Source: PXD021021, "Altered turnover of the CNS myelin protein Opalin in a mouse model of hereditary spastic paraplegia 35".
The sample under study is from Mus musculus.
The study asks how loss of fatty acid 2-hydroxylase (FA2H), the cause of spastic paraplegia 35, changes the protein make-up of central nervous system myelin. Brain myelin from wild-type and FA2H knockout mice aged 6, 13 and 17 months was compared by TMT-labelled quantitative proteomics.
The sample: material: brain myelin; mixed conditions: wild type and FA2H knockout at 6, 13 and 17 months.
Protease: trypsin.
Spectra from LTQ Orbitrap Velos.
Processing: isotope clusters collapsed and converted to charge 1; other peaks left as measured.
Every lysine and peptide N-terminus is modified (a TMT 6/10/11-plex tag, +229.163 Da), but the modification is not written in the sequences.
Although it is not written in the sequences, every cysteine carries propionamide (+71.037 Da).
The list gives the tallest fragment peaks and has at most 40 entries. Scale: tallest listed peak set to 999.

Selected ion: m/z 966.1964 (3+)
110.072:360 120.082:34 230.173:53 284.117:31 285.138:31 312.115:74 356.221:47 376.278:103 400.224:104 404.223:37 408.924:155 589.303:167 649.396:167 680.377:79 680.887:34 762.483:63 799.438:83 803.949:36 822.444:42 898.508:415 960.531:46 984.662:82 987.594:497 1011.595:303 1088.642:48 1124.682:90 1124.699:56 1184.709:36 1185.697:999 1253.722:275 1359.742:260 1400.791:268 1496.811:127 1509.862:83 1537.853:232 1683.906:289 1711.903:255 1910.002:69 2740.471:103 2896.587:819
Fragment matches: 1185.70 is y8 | 2896.59 is p | 987.59 is y6 | 898.51 is b6 | 110.07 is H immonium | 1011.60 is b7 | 1683.91 is a12 | 1253.72 is b9 | 1400.79 is b10 | 1359.74 is y9 | 1711.90 is b12 | 1537.85 is b11 | 589.30 is b3 | 649.40 is y3 | 1496.81 is y10 | 376.28 is y1 | 1124.68 is b8 | 1509.86 is a11 | 799.44 is b5 | 680.38 is y9 2+ | 312.12 is int HC | 1910.00 is b14 | 762.48 is y4 | 230.17 is cleaved tag | 1088.64 is y7 | 356.22 is int LLE | 960.53 is p-NH3 3+ | 822.44 is y11 2+ | 404.22 is b1 | 120.08 is F immonium | 285.14 is int FH
Top candidate: CANPLVLLEFHCPTPQICVK [near certain, 99%]
Mods: only the fixed ones; Chemical formula: C125[13C]8H216N30[15N]2O33S3; Mass error: +3.3 ppm; Backbone bonds with an ion: 15 of 19; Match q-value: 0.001; Taxon: Mus musculus; Observed mass: 2895.567 Da